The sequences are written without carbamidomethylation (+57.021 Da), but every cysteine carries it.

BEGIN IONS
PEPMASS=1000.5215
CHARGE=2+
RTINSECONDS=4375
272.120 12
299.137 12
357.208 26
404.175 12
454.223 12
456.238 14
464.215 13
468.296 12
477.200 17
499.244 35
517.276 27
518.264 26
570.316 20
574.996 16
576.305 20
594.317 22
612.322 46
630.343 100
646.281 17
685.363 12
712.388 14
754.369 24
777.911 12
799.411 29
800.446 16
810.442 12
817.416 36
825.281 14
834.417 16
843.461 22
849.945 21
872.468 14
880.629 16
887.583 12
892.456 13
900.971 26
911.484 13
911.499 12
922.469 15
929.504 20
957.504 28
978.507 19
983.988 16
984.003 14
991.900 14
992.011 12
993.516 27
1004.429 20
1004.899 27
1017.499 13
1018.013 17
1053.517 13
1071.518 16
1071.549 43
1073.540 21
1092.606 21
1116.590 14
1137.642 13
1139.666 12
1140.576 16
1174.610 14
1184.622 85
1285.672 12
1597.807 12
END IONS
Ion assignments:
m/z 517.276: y4+
m/z 843.461: y7+ +NVL
m/z 957.504: y8+ +N
m/z 1071.549: y9+ +N
m/z 1184.622: y10+ +L
m/z 849.945: y14++
m/z 630.343: b6+
m/z 929.504: b8+ +WL
m/z 1597.807: b14+
m/z 712.388: y6-NH3+
m/z 499.244: b5-H2O+
m/z 911.499: b8-H2O+
m/z 1140.576: b10-NH3+
m/z 992.011: precursor-NH3++
Peptide call: SLTQSLWLNNNVLNDLR 0.99
Monoisotopic mass: 1999.0487 Da
Cleavages seen: 8 of 16
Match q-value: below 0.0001
Residues the ladder does not order: S1-T3, Q4-L6, N11-L13, D15-R17

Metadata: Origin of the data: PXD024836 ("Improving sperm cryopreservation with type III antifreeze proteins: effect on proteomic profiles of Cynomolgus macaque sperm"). Conditions of this sample: organism: Macaca fascicularis; material: sperm. Digestion enzyme: trypsin. The peptides were measured on timsTOF Pro.